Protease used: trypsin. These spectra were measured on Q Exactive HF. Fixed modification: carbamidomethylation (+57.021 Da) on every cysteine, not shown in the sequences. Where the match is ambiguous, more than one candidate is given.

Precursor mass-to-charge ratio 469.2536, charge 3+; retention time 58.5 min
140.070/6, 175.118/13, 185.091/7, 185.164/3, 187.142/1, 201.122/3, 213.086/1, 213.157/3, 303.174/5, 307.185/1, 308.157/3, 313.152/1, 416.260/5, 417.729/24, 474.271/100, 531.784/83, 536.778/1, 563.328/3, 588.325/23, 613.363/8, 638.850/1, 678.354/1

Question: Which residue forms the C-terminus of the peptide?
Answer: The residue is arginine (R).

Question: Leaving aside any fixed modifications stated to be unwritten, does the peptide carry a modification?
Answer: Negative.

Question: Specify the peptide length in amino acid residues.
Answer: It contains 11 residues.

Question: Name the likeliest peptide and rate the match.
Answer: ETIDIRDFIQR
Estimated confidence: 0.99

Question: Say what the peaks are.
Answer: y(1) at 175.118, b(2)-H2O at 213.086, y(2) at 303.174, y(3) at 416.260, y(6) 2+ at 417.729, y(7) 2+ at 474.271, y(8) 2+ at 531.784, y(4) at 563.328, y(9) 2+ at 588.325, y(10) 2+ at 638.850, y(5) at 678.354

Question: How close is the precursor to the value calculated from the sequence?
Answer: Theory gives m/z 469.2527; the error is then +2.0 ppm.

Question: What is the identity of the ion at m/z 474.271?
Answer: m/z 474.271: y(7) 2+, the last 7 residues (IRDFIQR), charge 2+.

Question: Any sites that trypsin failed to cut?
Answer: The sequence shows 1: after R6.

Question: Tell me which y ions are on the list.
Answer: y1, y2, y3, y4, y5, y6, y7, y8, y9 and y10.